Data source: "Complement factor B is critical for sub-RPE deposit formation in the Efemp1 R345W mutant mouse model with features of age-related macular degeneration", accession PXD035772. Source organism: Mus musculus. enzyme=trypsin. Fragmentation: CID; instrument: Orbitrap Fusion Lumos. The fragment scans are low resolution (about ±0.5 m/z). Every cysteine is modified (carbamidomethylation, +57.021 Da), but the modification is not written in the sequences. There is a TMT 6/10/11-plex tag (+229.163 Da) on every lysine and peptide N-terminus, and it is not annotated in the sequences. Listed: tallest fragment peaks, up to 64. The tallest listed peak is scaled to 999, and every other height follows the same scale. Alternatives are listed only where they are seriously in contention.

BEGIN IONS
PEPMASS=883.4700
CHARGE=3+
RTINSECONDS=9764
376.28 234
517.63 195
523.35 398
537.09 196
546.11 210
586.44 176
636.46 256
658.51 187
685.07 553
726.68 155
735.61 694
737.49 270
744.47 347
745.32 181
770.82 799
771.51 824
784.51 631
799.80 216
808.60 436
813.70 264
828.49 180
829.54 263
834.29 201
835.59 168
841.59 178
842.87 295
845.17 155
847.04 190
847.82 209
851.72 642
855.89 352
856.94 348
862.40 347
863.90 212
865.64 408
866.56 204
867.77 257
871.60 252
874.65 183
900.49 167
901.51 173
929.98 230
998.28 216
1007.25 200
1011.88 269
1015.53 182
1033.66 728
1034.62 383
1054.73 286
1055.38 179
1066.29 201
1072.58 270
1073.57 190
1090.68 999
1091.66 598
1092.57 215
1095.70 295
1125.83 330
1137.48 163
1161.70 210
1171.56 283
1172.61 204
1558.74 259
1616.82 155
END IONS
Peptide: VEDGAGAAGDVGSATAGPAQTLFK
Confidence: 0.99
Modified residues: only the fixed ones; Precursor error: +0.9 ppm; Backbone bonds with an ion: 13 of 23; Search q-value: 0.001; Protein: Zinc finger and BTB domain containing 47 (Zbtb47, E9PZ11); Observed mass: 2647.388 Da; Stretches of unproven order: V1-A7, G9-D10, G12-S13, A14-T15, P18-A19
Peak labels: [(1090.68, "y8"), (770.82, "b16-H2O 2+"), (1033.66, "y7"), (735.61, "b15-H2O 2+"), (1091.66, "y8 M+1"), (685.07, "b14-H2O 2+"), (808.60, "b17 2+"), (865.64, "y5"), (523.35, "y2"), (1034.62, "y7 M+1"), (744.47, "b15 2+"), (1054.73, "b22-H2O 2+"), (1171.56, "b11"), (737.49, "y4"), (1072.58, "b10"), (829.54, "b7"), (1558.74, "b16"), (636.46, "y3"), (376.28, "y1"), (1161.70, "y9"), (546.11, "y8 2+"), (1172.61, "b11 M+1"), (866.56, "y5 M+1"), (1007.25, "b21 2+"), (517.63, "y7 2+"), (1073.57, "b10 M+1"), (658.51, "b13 2+"), (586.44, "b11 2+"), (901.51, "y17-H2O 2+"), (900.49, "b8"), (1137.48, "b23 2+")]